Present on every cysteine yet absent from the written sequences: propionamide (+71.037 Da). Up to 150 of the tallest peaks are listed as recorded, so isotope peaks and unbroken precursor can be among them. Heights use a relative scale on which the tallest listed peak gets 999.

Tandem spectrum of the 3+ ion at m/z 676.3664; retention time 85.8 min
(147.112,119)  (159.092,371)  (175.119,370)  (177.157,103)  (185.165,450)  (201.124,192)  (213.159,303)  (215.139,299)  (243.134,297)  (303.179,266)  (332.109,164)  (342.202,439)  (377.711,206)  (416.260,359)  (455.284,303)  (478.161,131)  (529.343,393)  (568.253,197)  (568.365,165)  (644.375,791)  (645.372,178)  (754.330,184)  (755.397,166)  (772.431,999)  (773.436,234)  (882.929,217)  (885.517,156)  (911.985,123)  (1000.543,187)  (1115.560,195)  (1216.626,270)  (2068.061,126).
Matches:
- LVELLGWTDDIQDLIQR 99%
Theoretical neutral mass: 2026.0735 Da
Share of listed intensity explained: 84%
Bond coverage: 14 of 16
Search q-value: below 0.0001
Source protein: NAD-dependent protein deacetylase (SIRT3, G5E521)
Location: 306-322
Taxon: Bos taurus
Observed mass: 2026.077 Da
Order not shown by the fragments: L1-V2, G6-W7
Assignments: 175.119 y1 +R, 303.179 y2 +Q, 416.260 y3 +I, 529.343 y4 +L, 644.375 y5 +D, 772.431 y6 +Q, 885.517 y7 +I, 1000.543 y8 +D, 1115.560 y9 +D, 1216.626 y10 +T, 213.159 b2 +LV, 342.202 b3 +E, 455.284 b4 +L, 568.365 b5 +L, 755.397 y6-NH3, 377.711 y6-H2O 2+, 185.165 a2, 215.139 internal-EL-CO, 243.134 internal-EL, 332.109 internal-TDD, 159.092 imm. W, 645.372 y5 13C, 773.436 y6 13C

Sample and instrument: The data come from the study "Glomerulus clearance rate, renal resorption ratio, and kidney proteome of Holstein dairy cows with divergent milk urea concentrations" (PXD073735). The sample material stems from Bos taurus. Sample conditions: strain: German Holstein; material: kidney cortex and medulla; medium: total mixed ration, 15% crude protein. The digestion used trypsin. Instrument = Q Exactive HF.